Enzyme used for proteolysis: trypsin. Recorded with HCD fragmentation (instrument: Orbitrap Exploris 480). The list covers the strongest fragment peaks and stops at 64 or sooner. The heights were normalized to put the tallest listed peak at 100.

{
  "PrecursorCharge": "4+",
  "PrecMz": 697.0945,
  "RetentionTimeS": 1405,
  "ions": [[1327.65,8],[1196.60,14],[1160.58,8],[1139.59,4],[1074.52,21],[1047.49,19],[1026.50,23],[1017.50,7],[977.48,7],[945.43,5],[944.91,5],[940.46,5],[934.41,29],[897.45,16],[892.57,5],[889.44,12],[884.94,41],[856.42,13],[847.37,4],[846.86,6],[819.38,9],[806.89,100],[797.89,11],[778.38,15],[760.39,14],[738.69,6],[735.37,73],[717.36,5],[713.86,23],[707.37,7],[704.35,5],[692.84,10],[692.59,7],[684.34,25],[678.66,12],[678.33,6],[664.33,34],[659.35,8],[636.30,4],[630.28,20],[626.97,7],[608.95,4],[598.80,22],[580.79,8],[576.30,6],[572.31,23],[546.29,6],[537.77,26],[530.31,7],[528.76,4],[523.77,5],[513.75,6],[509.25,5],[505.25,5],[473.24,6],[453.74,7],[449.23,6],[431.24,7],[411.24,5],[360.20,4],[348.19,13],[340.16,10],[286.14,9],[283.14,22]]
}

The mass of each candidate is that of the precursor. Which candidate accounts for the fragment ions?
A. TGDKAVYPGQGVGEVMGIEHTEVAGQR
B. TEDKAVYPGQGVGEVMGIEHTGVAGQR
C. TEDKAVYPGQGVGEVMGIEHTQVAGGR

Choose A, TGDKAVYPGQGVGEVMGIEHTEVAGQR. b and y ions that find a matching peak: 29 for A, 3 for B and 1 for C.

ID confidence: confident
Marked peaks: 360.20 -> y3 +GQR; 431.24 -> y4 +A; 659.35 -> y6 +EV; 760.39 -> y7 +T; 897.45 -> y8 +H; 449.23 -> y8^2+; 1026.50 -> y9 +E; 513.75 -> y9^2+; 1139.59 -> y10 +I; 1196.60 -> y11 +G; 598.80 -> y11^2+; 1327.65 -> y12 +M; 664.33 -> y12^2+; 713.86 -> y13^2+ +V; 778.38 -> y14^2+ +E; 806.89 -> y15^2+ +G; 856.42 -> y16^2+ +V; 884.94 -> y17^2+ +G; 977.48 -> y19^2+ +GQ; 684.34 -> y20^3+ +P; 738.69 -> y21^3+ +Y; 473.24 -> b5; 572.31 -> b6 +V; 735.37 -> b7 +Y; 889.44 -> b9 +PG; 1017.50 -> b10 +Q; 509.25 -> b10^2+; 1074.52 -> b11 +G; 537.77 -> b11^2+; 797.89 -> y15-H2O^2+; 940.46 -> y18-NH3^2+; 717.36 -> b7-H2O; 528.76 -> b11-H2O^2+; 707.37 -> a7; 692.59 -> precursor-H2O^4+; 692.84 -> precursor-NH3^4+; 283.14 -> PGQ internal; 286.14 -> VGE internal; 340.16 -> PGQG internal